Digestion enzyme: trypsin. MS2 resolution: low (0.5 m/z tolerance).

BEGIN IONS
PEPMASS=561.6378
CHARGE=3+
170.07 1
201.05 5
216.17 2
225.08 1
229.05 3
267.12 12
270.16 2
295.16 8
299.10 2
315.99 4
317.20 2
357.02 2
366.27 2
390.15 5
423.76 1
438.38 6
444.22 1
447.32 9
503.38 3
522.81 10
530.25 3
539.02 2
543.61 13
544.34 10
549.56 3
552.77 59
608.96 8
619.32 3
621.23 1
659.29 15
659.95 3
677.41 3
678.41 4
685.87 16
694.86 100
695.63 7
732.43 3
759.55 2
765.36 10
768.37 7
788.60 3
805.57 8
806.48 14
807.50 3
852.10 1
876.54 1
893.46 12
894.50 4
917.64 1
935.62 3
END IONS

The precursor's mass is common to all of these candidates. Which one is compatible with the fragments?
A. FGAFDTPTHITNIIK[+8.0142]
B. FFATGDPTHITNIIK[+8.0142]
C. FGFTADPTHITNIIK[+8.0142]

B, peptide FFATGDPTHITNIIK[+8.0142].

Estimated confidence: very strong, 99%
Peak assignments:
ion	m/z
a2	267.12
b2	295.16
b3	366.27
y9++	522.81
b10++	544.34
y11++	608.96
y12++	659.29
y13-H2O++	685.87
y13++	694.86
b14++	765.36
y14++	768.37